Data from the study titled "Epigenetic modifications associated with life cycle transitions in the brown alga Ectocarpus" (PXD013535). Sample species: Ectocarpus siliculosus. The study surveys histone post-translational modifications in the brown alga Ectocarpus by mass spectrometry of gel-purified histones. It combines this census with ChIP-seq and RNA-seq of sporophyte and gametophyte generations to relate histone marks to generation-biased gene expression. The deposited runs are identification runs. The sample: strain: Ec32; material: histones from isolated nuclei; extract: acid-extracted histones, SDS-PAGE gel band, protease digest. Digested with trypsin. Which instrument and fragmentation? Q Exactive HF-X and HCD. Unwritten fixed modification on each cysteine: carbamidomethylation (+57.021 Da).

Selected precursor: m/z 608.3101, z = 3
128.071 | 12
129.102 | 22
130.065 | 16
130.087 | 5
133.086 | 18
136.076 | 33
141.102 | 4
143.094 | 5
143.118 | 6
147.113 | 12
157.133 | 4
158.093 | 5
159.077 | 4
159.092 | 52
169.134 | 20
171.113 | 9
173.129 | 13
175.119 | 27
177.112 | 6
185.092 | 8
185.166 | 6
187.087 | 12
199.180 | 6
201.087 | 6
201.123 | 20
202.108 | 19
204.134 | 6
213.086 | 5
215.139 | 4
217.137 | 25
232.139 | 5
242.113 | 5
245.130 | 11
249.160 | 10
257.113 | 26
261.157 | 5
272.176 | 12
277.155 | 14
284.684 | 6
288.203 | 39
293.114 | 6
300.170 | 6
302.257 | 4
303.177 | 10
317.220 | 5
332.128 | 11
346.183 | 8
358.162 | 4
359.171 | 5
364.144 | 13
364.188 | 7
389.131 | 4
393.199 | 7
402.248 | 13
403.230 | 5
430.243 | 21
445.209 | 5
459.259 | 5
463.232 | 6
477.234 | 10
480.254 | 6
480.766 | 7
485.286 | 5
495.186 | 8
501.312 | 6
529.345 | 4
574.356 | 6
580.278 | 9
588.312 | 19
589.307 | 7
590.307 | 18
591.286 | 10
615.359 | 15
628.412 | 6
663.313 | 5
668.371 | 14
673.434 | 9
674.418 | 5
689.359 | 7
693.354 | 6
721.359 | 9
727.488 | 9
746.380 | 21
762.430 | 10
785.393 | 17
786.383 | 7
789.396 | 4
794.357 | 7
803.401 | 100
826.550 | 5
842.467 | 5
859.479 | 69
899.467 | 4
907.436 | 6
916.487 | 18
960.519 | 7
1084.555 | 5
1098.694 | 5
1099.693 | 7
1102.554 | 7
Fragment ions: -
Candidate: no confident match
Measured neutral mass: 1821.908 Da